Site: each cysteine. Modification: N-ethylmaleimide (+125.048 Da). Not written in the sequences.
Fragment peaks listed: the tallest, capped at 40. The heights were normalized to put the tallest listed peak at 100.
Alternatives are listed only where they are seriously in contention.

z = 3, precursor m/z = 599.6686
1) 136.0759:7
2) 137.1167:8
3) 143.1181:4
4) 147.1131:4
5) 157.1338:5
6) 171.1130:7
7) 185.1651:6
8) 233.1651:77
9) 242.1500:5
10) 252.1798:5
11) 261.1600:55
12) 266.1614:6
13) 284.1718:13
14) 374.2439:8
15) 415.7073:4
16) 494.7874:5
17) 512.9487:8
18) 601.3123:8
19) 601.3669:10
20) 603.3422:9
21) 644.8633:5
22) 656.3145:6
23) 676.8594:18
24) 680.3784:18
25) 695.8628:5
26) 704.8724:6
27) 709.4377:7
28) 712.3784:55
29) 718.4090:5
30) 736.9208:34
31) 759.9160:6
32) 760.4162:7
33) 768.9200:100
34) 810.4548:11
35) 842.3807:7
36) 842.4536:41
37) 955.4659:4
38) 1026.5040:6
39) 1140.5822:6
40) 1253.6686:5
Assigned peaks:
- 147.11: y1
- 233.17: a2
- 242.15: internal-QL
- 261.16: b2
- 266.16: y2-H2O
- 284.17: y2
- 374.24: b3
- 512.95: y14^3
- 603.34: y11^2
- 644.86: y12-CH4SO^2
- 676.86: y12^2
- 680.38: y13-CH4SO^2
- 709.44: y6
- 712.38: y13^2
- 736.92: y14-CH4SO^2
- 759.92: y14-H2O^2
- 760.42: y14-H2O^2 isotope
- 768.92: y14^2
- 810.45: y15-CH4SO^2
- 842.45: y15^2
Likeliest peptide: IFLAM(ox)GRPADIAQLHK
Confidence in the match: 0.99
PTMs: oxidation on M5 | Error: +4.0 ppm | Cleavages seen: 8 of 15 | Protein's organism: Drosophila melanogaster | Neutral mass: 1795.984 Da | Residues the ladder does not order: G6-D10, I11-L14

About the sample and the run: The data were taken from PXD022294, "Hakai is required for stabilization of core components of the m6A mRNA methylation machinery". Sample organism: Drosophila melanogaster. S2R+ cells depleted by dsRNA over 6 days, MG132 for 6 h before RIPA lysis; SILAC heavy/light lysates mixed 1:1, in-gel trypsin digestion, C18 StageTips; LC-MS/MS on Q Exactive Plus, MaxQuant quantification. Peptides were produced with trypsin as the protease. Mass spectrometer Q Exactive Plus, fragmentation HCD.